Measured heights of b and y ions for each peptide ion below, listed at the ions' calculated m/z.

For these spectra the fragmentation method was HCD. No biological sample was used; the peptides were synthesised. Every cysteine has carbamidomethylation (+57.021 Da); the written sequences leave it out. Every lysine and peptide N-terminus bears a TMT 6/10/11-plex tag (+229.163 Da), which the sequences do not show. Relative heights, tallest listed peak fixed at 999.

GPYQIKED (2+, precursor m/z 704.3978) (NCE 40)
1121.604 / 410 y7
1024.551 / 140 y6
861.488 / 170 y5
788.450 / 460 b5
733.429 / 380 y4
675.366 / 999 b4
637.879 / 579 b7++
620.345 / 749 y3
573.358 / 519 b6++
547.308 / 310 b3
384.244 / 60 b2
287.192 / 849 b1

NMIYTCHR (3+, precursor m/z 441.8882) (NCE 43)
736.320 / 90 y5
588.338 / 90 b3
573.256 / 150 y4
475.254 / 500 b2
472.209 / 90 y3
344.213 / 999 b1
312.178 / 80 y2
287.132 / 10 y4++
175.119 / 230 y1
156.593 / 20 y2++

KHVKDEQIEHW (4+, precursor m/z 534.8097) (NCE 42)
898.038 / 30 b9++
833.516 / 40 b8++
823.555 / 30 b3
776.974 / 230 b7++
724.487 / 40 b2
712.945 / 110 b6++
648.424 / 170 b5++
599.028 / 180 b9+++
587.428 / 100 b1
556.013 / 190 b8+++
518.319 / 999 b7+++
475.632 / 519 b6+++
432.618 / 739 b5+++
412.281 / 70 b3++
394.276 / 90 b4+++
362.747 / 160 b2++
342.156 / 240 y2
294.218 / 120 b1++
205.097 / 210 y1

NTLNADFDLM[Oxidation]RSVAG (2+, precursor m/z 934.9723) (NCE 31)
1233.631 / 100 b9
1120.547 / 699 b8
1011.493 / 300 y9
1005.520 / 100 b7
897.456 / 100 b14++
861.938 / 200 b13++
858.452 / 999 b6
768.888 / 100 b11++
749.397 / 400 y7
743.425 / 200 b5
672.388 / 300 b4
558.345 / 300 b3
489.278 / 100 y5
445.261 / 400 b2
344.213 / 400 b1

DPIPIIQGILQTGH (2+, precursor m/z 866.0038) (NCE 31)
1575.931 / 230 b13
1518.909 / 150 b12
1417.862 / 310 b11
1386.810 / 300 y13
1289.803 / 440 b10
1176.719 / 939 b9
1063.635 / 320 b8
1006.613 / 340 b7
966.537 / 110 y9
878.555 / 470 b6
853.453 / 120 y8
765.471 / 549 b5
725.394 / 300 y7
668.373 / 70 y6
652.387 / 40 b4
555.334 / 959 b3
442.204 / 260 y4
345.197 / 999 b1
314.146 / 819 y3
213.098 / 619 y2
156.077 / 939 y1

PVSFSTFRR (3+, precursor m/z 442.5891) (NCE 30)
999.537 / 30 y8
995.540 / 50 b7
900.469 / 70 y7
848.472 / 60 b6
813.437 / 40 y6
747.424 / 140 b5
666.368 / 120 y5
660.392 / 290 b4
579.336 / 100 y4
576.324 / 450 b8++
513.323 / 999 b3
500.272 / 60 y8++
478.288 / 100 y3
450.738 / 110 y7++
426.291 / 470 b2
407.222 / 80 y6++
333.688 / 140 y5++
331.220 / 40 y2
327.223 / 30 b1
290.172 / 100 y4++
239.648 / 70 y3++
175.119 / 729 y1
166.114 / 20 y2++

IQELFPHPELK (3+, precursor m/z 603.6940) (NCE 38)
1096.635 / 10 y7
1094.620 / 20 b7
957.561 / 10 b6
949.567 / 40 y6
860.508 / 470 b5
852.514 / 30 y5
715.455 / 999 y4
713.440 / 569 b4
660.861 / 10 b9++
618.402 / 210 y3
600.355 / 480 b3
548.821 / 30 y7++
547.813 / 60 b7++
489.360 / 420 y2
475.287 / 40 y6++
471.313 / 100 b2
426.761 / 50 y5++
376.276 / 320 y1
358.231 / 290 y4++
343.254 / 120 b1

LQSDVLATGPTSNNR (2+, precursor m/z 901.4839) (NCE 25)
1627.849 / 80 b14
1513.806 / 20 b13
1459.714 / 310 y14
1399.763 / 30 b12
1331.655 / 240 y13
1312.731 / 50 b11
1244.623 / 90 y12
1129.596 / 669 y11
1114.631 / 140 b9
1057.609 / 280 b8
1030.528 / 280 y10
956.561 / 410 b7
917.444 / 390 y9
885.524 / 470 b6
846.406 / 310 y8
772.440 / 370 b5
745.359 / 320 y7
688.337 / 110 y6
673.372 / 999 b4
558.345 / 140 b3
490.237 / 60 y4
471.313 / 360 b2
403.205 / 30 y3
343.254 / 529 b1
289.162 / 50 y2
175.119 / 190 y1